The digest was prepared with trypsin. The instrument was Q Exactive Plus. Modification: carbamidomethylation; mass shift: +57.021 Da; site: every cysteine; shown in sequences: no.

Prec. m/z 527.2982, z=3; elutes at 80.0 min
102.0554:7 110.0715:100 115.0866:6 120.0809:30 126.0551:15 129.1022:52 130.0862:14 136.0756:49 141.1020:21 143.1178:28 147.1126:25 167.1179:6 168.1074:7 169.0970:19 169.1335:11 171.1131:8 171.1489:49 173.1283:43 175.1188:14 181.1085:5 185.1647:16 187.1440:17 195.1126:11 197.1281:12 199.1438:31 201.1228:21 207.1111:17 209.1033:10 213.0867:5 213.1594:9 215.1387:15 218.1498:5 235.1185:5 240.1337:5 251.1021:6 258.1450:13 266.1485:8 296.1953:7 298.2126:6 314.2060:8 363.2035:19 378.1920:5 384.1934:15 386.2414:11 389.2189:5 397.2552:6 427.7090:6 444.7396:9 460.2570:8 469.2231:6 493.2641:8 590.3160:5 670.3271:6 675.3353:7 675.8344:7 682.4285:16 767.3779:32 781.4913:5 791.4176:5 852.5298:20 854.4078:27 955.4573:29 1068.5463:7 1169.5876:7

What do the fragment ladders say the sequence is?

Neutral precursor mass: 1578.873 Da, from m/z 527.2982 at charge 3+.

Starting from water plus a proton (19.018), the y series reads from the C-terminus:
y1 175.1188: +156.1010 = R
y ion 670.3271: +495.2083 = residues not identified by this step
y ion 767.3779: +97.0508 = P
y ion 854.4078: +87.0299 = S
y ion 955.4573: +101.0495 = T
y ion 1068.5463: +113.0890 = L/I
y ion 1169.5876: +101.0413 = T
Mass difference, last y ion to MH+: 410.29 = residues not identified by this step

b series, reading in from the N-terminus, initial value a proton (1.007):
b2 199.1438: +198.1365 = possibly V + V
b3 298.2126: +99.0688 = V

Joining the ladders at b 298.2126 and y 1169.5876: 113.09 = L/I

Partial sequence: <gap 198.1365>VLTLTSP<gap 495.2083>R. I and L are not distinguished.

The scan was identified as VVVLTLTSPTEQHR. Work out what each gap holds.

VV weighs 198.137, for the gap of 198.1365.
TEQH weighs 495.208, for the gap of 495.2083.
The peptide's calculated mass is 1578.873 Da.

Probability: 99%
Ions assigned:
| m/z | ion |
|---|---|
| 175.1188 | y1+ |
| 670.3271 | y5+ |
| 767.3779 | y6+ |
| 384.1934 | y6++ |
| 854.4078 | y7+ |
| 427.7090 | y7++ |
| 955.4573 | y8+ |
| 1068.5463 | y9+ |
| 1169.5876 | y10+ |
| 199.1438 | b2+ |
| 298.2126 | b3+ |
| 469.2231 | y8-H2O++ |
| 171.1489 | a2+ |
| 296.1953 | VLT-H2O internal |
| 314.2060 | VLT internal |
| 102.0554 | immonium E |
| 110.0715 | immonium H |